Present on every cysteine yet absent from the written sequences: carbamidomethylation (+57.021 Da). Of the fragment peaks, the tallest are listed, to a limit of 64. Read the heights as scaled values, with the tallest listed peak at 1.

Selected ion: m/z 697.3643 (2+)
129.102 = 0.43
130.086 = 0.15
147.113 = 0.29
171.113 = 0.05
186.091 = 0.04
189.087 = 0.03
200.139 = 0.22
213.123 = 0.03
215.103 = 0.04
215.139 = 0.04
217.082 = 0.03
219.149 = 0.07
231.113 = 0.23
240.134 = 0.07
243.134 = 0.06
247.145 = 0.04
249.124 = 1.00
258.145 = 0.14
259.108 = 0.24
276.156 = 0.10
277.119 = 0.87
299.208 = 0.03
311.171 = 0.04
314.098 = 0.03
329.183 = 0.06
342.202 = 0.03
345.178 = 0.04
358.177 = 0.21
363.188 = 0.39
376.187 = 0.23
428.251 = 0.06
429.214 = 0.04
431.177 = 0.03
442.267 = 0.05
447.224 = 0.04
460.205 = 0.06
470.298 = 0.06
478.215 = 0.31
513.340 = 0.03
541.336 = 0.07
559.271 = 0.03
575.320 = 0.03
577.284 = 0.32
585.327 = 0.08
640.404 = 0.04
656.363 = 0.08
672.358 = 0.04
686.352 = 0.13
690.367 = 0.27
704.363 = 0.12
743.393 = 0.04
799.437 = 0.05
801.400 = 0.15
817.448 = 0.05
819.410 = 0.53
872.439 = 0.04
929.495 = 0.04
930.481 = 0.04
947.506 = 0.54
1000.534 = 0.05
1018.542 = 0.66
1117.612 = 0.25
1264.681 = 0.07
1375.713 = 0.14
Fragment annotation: y1+ +K at 147.113, y2+ +E at 276.156, y3+ +S at 363.188, y4+ +D at 478.215, y5+ +V at 577.284, y6+ +I at 690.367, y7+ +E at 819.410, y8+ +K at 947.506, y9+ +A at 1018.542, y10+ +V at 1117.612, y11+ +F at 1264.681, b2+ +EF at 277.119, b3+ +V at 376.187, b4+ +A at 447.224, b5+ +K at 575.320, b6+ +E at 704.363, b7+ +I at 817.448, y1-H2O+ at 129.102, y1-NH3+ at 130.086, y2-H2O+ at 258.145, y3-H2O+ at 345.178, y4-H2O+ at 460.205, y5-H2O+ at 559.271, y6-H2O+ at 672.358, y7-H2O+ at 801.400, y8-H2O+ at 929.495, y8-NH3+ at 930.481, y9-H2O+ at 1000.534, b2-H2O+ at 259.108, b3-H2O+ at 358.177, b4-H2O+ at 429.214, b6-H2O+ at 686.352, b7-H2O+ at 799.437, a2+ at 249.124, internal VA at 171.113, internal SE-CO at 189.087, internal AK at 200.139, internal VD at 215.103, internal EI-CO at 215.139, internal SE at 217.082, internal FV-CO at 219.149, internal EI at 243.134, internal FV at 247.145, internal VAK at 299.208, internal AKE-H2O at 311.171, internal AKE at 329.183, internal EIV at 342.202, internal VAKE at 428.251, internal VDSE at 431.177, internal AKEI at 442.267, internal KEIV at 470.298
Suggested sequence: EFVAKEIVDSEK [99%]
PTMs: none | Elemental formula: C62H100N14O22 | Monoisotopic mass: 1392.7137 Da | Error: +0.3 ppm | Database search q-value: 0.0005 | Precursor neutral mass: 1392.714 Da | Stretches of unproven order: none

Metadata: Origin (species): Caenorhabditis elegans. Sample conditions: strain: syp-4::ha(ie29); gfp::cosa-1(meIs8); genotype: HA-tagged SYP-4, GFP-tagged COSA-1; material: meiotic nuclei from germline; time: young adult (48 hours after L1); medium: peptone-enriched nematode growth medium with E. coli OP50; treatment: bait: anti-HA antibody (SYP-4::HA); extract: anti-HA immunoprecipitation, in-gel digestion. The protease here was chymotrypsin.